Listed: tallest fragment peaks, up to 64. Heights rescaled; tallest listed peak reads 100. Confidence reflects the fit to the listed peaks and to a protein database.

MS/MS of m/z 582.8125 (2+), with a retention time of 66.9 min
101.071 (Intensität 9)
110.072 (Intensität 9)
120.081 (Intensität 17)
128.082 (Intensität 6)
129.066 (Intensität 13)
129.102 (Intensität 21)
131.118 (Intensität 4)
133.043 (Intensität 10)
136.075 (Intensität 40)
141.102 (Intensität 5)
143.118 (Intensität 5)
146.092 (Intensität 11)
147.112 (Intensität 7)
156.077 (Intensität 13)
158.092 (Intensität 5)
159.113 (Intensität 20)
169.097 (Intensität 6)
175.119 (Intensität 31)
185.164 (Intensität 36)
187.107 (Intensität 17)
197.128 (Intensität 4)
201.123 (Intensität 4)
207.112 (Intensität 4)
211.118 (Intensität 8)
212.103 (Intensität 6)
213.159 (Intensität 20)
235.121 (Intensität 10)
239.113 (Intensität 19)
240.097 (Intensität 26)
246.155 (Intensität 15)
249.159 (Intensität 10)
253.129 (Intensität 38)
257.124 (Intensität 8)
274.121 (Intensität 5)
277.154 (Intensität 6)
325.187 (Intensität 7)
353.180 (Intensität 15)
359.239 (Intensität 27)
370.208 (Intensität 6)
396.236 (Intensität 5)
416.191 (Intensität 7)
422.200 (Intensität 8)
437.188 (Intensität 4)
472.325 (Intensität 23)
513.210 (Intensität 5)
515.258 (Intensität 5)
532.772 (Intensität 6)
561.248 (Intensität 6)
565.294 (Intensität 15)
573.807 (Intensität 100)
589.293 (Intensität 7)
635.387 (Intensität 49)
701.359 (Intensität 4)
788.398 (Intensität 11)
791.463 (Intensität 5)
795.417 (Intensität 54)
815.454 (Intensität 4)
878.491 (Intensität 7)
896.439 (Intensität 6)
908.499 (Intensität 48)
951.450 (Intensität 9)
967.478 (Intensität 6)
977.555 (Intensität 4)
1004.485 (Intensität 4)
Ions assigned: 175.119 [y1 +R]; 246.155 [y2 +A]; 359.239 [y3 +L]; 472.325 [y4 +I]; 635.387 [y5 +Y]; 795.417 [y6 +C[Carbamidomethyl]]; 908.499 [y7 +L]; 257.124 [b2 +QQ]; 370.208 [b3 +L]; 158.092 [y1-NH3]; 239.113 [b2-H2O]; 240.097 [b2-NH3]; 353.180 [b3-NH3]; 513.210 [b4-NH3]; 101.071 [a1]; 573.807 [prec-H2O^2]; 249.159 [YI-CO internal]; 274.121 [LC[Carbamidomethyl] internal]; 277.154 [YI internal]; 133.043 [imm C(cam)]; 136.075 [imm Y]
Interpretation: QQLC[Carbamidomethyl]YILAR (confident)
Molecular formula: C51H85N15O14S
Precursor error: -1.4 ppm
Cleavages seen: 7 of 8
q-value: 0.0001
Observed mass: 1163.610 Da
Order taken from the database: none

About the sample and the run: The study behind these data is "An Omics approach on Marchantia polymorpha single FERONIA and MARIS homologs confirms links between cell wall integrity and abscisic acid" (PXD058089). The analysed material came from Marchantia polymorpha. Recorded for this sample: run type: fraction series; material: thallus with rhizoids; pooled conditions: Tak-1, Tak-2, Mpfer-1, Mpmri-1; extract: strong cation exchange fractionation; fraction: SCX fraction 7. The protease used was trypsin. For these measurements the instrument was Q Exactive Plus and fragmentation was done by HCD.